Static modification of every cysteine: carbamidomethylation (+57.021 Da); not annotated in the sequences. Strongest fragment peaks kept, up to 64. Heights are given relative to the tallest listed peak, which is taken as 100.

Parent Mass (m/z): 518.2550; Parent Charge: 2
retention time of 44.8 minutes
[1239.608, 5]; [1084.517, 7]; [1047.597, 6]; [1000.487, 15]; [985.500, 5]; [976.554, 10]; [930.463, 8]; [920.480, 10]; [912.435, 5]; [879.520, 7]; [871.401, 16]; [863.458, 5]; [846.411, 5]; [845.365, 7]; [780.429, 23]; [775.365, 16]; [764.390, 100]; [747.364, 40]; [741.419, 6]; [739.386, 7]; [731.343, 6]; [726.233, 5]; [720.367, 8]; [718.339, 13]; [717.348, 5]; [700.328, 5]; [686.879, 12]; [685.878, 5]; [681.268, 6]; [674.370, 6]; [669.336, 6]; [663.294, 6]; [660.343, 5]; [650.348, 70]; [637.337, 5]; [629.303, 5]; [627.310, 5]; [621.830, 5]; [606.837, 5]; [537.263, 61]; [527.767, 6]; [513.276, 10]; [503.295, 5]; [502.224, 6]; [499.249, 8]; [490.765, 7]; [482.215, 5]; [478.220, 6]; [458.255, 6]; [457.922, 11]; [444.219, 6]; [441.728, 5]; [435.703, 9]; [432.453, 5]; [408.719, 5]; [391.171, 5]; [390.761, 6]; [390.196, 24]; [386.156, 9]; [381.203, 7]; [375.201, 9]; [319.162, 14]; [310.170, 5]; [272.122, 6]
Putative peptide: DGVNLFAGDK
Confidence in the match: 99%
Modified residues: none | Error: -7.6 ppm | Explained intensity: 49% | Bonds covered: 7 of 9 | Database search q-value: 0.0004
Explained peaks:
[1239.608, 5] ?; [1084.517, 7] ?; [1047.597, 6] ?; [1000.487, 15] ?; [985.500, 5] ?; [976.554, 10] ?; [930.463, 8] ?; [920.480, 10] y9; [912.435, 5] ?; [879.520, 7] ?; [871.401, 16] ?; [863.458, 5] y8; [846.411, 5] ?; [845.365, 7] ?; [780.429, 23] ?; [775.365, 16] ?; [764.390, 100] y7; [747.364, 40] y7-17; [741.419, 6] ?; [739.386, 7] ?; [731.343, 6] ?; [726.233, 5] ?; [720.367, 8] ?; [718.339, 13] ?; [717.348, 5] b7; [700.328, 5] b7-17; [686.879, 12] ?; [685.878, 5] ?; [681.268, 6] ?; [674.370, 6] ?; [669.336, 6] ?; [663.294, 6] ?; [660.343, 5] ?; [650.348, 70] y6; [637.337, 5] ?; [629.303, 5] ?; [627.310, 5] ?; [621.830, 5] ?; [606.837, 5] ?; [537.263, 61] y5; [527.767, 6] ?; [513.276, 10] ?; [503.295, 5] ?; [502.224, 6] ?; [499.249, 8] b5; [490.765, 7] ?; [482.215, 5] ?; [478.220, 6] ?; [458.255, 6] ?; [457.922, 11] ?; [444.219, 6] ?; [441.728, 5] ?; [435.703, 9] ?; [432.453, 5] ?; [408.719, 5] ?; [391.171, 5] ?; [390.761, 6] ?; [390.196, 24] y4; [386.156, 9] ?; [381.203, 7] ?; [375.201, 9] int NLF; [319.162, 14] y3; [310.170, 5] ?; [272.122, 6] b3

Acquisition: Protein digestion was performed with trypsin. Recorded on timsTOF Pro.